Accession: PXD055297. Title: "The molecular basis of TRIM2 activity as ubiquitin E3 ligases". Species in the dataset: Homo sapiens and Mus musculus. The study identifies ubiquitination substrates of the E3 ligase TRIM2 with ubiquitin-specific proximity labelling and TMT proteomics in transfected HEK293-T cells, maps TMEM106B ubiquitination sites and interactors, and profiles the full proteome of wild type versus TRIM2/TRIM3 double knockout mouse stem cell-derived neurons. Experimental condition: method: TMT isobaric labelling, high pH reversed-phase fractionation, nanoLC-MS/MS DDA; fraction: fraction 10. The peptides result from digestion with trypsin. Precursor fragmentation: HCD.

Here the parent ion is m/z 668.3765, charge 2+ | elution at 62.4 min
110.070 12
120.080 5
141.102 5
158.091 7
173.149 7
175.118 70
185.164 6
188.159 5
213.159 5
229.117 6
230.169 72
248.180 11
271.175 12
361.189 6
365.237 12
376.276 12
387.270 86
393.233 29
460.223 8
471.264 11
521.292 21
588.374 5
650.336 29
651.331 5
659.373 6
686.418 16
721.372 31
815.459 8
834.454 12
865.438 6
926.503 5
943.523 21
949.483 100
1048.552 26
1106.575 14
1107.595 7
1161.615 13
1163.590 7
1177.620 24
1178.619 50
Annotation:
158.091 → y1-NH3
175.118 → y1
185.164 → int VI-CO
213.159 → int VI
229.117 → int LD
230.169 → intact tag
271.175 → y2-NH3
365.237 → a1
387.270 → y3
393.233 → b1
521.292 → b2
650.336 → b3
659.373 → parent-H2O++
686.418 → y6
721.372 → b4
815.459 → y7
834.454 → b5
926.503 → y8-NH3
943.523 → y8
949.483 → b6
1048.552 → b7
Hits:
  [+229.1629]-YQEALDVIR, 0.99
Formula: C57[13C]4H99N14[15N]O18
Precursor mass error: -0.9 ppm
Matched intensity: 73%
Bonds covered: 8 of 8
Measured neutral mass: 1334.738 Da
Residues the ladder does not order: none